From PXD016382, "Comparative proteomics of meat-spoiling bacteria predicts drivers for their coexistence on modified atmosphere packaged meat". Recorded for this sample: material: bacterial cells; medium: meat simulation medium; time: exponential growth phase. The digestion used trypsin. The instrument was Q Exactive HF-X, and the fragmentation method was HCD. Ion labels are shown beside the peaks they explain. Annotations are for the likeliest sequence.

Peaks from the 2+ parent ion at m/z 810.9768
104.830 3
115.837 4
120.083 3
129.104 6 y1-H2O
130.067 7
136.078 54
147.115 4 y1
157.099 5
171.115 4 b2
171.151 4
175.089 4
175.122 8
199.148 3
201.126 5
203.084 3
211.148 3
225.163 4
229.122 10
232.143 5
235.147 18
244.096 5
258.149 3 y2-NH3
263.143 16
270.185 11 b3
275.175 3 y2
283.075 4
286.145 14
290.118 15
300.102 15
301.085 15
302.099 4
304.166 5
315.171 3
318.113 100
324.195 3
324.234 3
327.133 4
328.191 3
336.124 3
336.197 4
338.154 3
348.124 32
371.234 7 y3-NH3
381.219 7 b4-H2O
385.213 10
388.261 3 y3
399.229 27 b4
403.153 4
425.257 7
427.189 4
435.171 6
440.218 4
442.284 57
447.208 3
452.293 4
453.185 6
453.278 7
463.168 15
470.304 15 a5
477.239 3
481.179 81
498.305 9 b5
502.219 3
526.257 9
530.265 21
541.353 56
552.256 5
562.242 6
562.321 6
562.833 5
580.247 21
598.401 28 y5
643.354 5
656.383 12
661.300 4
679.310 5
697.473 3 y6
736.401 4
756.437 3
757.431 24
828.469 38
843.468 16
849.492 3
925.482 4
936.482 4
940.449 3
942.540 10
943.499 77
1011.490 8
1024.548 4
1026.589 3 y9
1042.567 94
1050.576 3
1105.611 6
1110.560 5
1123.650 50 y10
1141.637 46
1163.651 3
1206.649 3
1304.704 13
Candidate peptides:
- LGVEVPAEEVPIIQK (90%)
Formula: C74H125N17O23
Calculated monoisotopic mass: 1619.9134 Da
Precursor error: +15.8 ppm
Intensity explained: 14%
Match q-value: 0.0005
From protein: Pyruvate kinase (pyk, A0A1D2LXA8)
Residues: 248-262
Termini: one end was not made by the enzyme
Residues the ladder does not order: L1-G2, A7-E9, P11-I12